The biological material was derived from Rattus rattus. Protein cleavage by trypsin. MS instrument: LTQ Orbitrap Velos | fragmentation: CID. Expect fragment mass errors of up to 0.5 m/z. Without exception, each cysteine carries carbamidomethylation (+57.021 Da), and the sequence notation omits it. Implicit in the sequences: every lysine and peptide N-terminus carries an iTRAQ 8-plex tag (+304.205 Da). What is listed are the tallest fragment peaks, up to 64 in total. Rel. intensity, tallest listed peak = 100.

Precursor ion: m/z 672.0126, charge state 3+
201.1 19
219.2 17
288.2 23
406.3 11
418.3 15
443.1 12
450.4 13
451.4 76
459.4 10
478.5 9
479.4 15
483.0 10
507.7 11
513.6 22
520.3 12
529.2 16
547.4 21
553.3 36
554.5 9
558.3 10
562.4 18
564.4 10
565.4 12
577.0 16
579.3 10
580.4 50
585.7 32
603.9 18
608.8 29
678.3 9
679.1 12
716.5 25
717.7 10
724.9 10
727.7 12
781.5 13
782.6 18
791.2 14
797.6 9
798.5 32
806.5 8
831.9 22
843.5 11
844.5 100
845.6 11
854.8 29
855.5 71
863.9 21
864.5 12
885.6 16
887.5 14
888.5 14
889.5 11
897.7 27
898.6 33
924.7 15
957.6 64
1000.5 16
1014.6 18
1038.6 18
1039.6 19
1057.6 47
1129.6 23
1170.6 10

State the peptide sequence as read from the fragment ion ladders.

In neutral form, the 3+ precursor at m/z 672.0126 has a mass of 2013.016 Da.

y-ion series, C-terminus onward, starting at 19.018 (water plus a proton):
y1 451.4: +432.4 = K(+304.21)
y2 580.4: +129.0 = E
y? 798.5: +218.1 = a gap, perhaps A + F, or A + M(+15.99), or M + S
y? 885.6: +87.1 = S
y? 1000.5: +114.9 = D
y? 1057.6: +57.1 = G
y? 1170.6: +113.0 = L/I
The last y ion falls 843.4 short of MH+, which corresponds to unidentified residues

The b ions, taken from the N-terminus, build up from a proton (1.007):
b1 406.3: +405.3 = T with the terminal +304.21
b2 553.3: +147.0 = F
b3 716.5: +163.2 = Y
b4 844.5: +128.0 = Q
b5 957.6: +113.1 = L/I
b6 1014.6: +57.0 = G
b7 1129.6: +115.0 = D

Partial sequence: TFYQLGDS(218.1 Da)EK. Any L could be I.

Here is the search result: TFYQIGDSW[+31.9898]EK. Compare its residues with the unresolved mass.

W[+31.9898] accounts for the 218.1 gap (calc. 218.069).
Total: 2013.030 Da calculated, 2013.016 Da from the precursor.

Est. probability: 90%
Ion assignments: 406.3 b1; 451.4 y1; 479.4 b5²⁺; 553.3 b2; 554.5 b2 M+1; 562.4 y2-H2O; 565.4 b7²⁺; 580.4 y2; 585.7 y7²⁺; 716.5 b3; 717.7 b3 M+1; 782.6 b10²⁺; 798.5 y3; 844.5 b4; 845.6 b4 M+1; 885.6 y4; 957.6 b5; 1000.5 y5; 1014.6 b6; 1057.6 y6; 1129.6 b7; 1170.6 y7